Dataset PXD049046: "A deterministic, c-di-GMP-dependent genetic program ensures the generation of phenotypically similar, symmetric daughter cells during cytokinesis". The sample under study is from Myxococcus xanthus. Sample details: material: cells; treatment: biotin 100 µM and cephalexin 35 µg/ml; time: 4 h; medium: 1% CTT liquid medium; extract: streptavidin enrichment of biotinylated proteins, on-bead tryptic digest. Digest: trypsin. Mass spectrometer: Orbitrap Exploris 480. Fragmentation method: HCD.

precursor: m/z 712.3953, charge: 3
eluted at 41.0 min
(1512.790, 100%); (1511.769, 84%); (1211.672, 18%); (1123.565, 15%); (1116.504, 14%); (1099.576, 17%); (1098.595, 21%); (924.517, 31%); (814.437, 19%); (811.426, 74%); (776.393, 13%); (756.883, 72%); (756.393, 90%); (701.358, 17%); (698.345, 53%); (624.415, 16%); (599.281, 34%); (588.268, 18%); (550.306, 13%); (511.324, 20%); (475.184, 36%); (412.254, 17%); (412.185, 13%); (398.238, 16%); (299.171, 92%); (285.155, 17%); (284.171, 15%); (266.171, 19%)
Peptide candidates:
#1 LVGQLIPDFDLLIVDEAHK (0.99)
Mods: none
Molecular formula: C99H159N23O29
Calculated mass: 2134.1674 Da
Mass error: -1.6 ppm
Matched intensity: 68%
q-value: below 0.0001
Neutral mass: 2134.164 Da
Matched peaks: 299.17 int. GQL, 756.39 y13^2, 1511.77 y13, 811.43 y7, 698.35 y6, 475.18 int. PDFD, 599.28 y5, 924.52 y8, 1098.60 b10, 511.32 b5, 588.27 int. PDFDL, 1211.67 b11, 412.25 int. GQLI, 285.16 int. VGQ, 398.24 b4, 624.42 b6, 284.17 y2